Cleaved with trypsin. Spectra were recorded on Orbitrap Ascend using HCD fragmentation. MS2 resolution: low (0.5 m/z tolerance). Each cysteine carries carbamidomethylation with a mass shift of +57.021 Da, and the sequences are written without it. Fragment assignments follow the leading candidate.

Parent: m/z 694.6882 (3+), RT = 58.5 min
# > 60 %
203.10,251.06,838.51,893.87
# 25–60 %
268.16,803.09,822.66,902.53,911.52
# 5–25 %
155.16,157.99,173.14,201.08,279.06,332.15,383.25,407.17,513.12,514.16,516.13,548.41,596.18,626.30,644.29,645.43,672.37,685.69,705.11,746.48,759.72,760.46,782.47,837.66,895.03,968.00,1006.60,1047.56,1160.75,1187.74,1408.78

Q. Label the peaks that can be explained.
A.
251.06,a2
838.51,y14++
268.16,y2
902.53,y15++
803.09,y13++
911.52,y7
155.16,y1
968.00,y16++
1047.56,y8
759.72,y12++
645.43,y5
1160.75,y9
782.47,y6
383.25,y3
279.06,b2
407.17,b3

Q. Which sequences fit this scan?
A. FMQASEDLLK(+8)EHYVDLK(+8)
Probability: 99%

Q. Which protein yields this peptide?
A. Nucleoside diphosphate kinase A (NME1, P15531), residues 40 to 56 (not unique: other genes encoding it, 1).